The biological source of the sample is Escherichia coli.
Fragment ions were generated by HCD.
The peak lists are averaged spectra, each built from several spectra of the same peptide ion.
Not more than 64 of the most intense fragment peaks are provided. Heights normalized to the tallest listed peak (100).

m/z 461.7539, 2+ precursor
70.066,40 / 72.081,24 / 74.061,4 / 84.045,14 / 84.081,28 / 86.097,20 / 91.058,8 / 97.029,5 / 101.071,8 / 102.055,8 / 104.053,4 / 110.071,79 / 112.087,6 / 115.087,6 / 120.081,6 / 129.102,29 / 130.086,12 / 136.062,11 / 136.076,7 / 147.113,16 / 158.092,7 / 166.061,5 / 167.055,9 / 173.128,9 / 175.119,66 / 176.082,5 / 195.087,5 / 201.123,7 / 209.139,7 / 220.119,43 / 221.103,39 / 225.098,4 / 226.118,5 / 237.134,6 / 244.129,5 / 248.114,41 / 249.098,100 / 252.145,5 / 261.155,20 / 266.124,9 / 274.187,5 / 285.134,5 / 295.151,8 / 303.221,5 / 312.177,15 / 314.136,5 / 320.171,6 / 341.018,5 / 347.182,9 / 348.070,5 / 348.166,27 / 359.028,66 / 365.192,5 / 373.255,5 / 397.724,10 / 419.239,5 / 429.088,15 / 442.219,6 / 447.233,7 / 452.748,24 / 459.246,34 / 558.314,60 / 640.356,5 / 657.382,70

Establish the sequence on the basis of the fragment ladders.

With m/z 461.7539 and charge 2+, the precursor has a neutral mass of 921.493 Da.

y series, read from the C-terminus, beginning at water plus a proton (19.018):
y1 175.119: +156.101 = R
y2 312.177: +137.058 = H
y3 459.246: +147.069 = F
y4 558.314: +99.068 = V
y5 657.382: +99.068 = V
MH+ - last y ion: 265.12 = possibly H + Q

b fragments, read from the N-terminus, starting with one proton (1.007):
b2 266.124: +265.117 = possibly H + Q
b3 365.192: +99.068 = V

What the steps support is <265.117>VVFHR; they leave the rest open.

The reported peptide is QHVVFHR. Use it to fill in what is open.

The gap of 265.117 is QH, calculated 265.117.
The peptide's calculated mass is 921.493 Da.

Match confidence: 99%
Identified fragments: 175.119 (y1); 312.177 (y2); 459.246 (y3); 558.314 (y4); 657.382 (y5); 397.724 (y6^2+); 266.124 (b2); 365.192 (b3); 158.092 (y1-17); 295.151 (y2-17); 442.219 (y3-17); 640.356 (y5-17); 248.114 (b2-18); 249.098 (b2-17); 347.182 (b3-18); 348.166 (b3-17); 447.233 (b4-17); 101.071 (a1); 452.748 (parent-18^2+); 209.139 (internal-HV-28); 237.134 (internal-HV); 285.134 (internal-FH); 72.081 (immonium V); 84.045 (immonium Q-17); 110.071 (immonium H); 112.087 (immonium R-17); 120.081 (immonium F)